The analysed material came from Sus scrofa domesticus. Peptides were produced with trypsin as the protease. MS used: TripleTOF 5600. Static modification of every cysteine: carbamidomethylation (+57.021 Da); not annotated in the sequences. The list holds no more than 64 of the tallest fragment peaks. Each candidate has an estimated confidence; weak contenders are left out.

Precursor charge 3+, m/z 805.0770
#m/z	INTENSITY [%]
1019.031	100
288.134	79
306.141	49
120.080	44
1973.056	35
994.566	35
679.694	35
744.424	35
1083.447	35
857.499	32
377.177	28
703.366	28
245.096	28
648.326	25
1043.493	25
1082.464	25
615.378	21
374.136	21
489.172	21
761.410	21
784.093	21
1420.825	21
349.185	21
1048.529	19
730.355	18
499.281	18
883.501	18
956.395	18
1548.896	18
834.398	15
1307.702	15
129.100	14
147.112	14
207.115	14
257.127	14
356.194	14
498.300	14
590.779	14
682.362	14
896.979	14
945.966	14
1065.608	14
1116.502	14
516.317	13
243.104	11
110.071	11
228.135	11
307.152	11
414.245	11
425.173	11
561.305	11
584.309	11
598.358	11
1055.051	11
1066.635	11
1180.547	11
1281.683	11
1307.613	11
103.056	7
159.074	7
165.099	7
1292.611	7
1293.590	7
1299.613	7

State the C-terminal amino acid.
Lysine, symbol K.

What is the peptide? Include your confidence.
ASFAPM(ox)EDKLNQAHIEVQQLK
Chance of being right: 0.99

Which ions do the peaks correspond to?
1019.03 -> y17++ | 288.13 -> b3-H2O | 306.14 -> b3 | 120.08 -> Imm-F | 994.57 -> y8 | 744.42 -> y6 | 857.50 -> y7 | 377.18 -> b4 | 703.37 -> y18+++ | 245.10 -> int(PM(ox)) | 615.38 -> y5 | 374.14 -> int(PM(ox)E) | 349.19 -> a4 | 499.28 -> y4-NH3 | 1548.90 -> y13 | 1307.70 -> y11 | 129.10 -> y1-H2O | 147.11 -> y1 | 356.19 -> int(LNQ) | 498.30 -> y4-H2O | 896.98 -> y15++ | 1065.61 -> y9 | 516.32 -> y4 | 110.07 -> Imm-H | 228.14 -> int(LN) | 598.36 -> y5-NH3 | 159.07 -> b2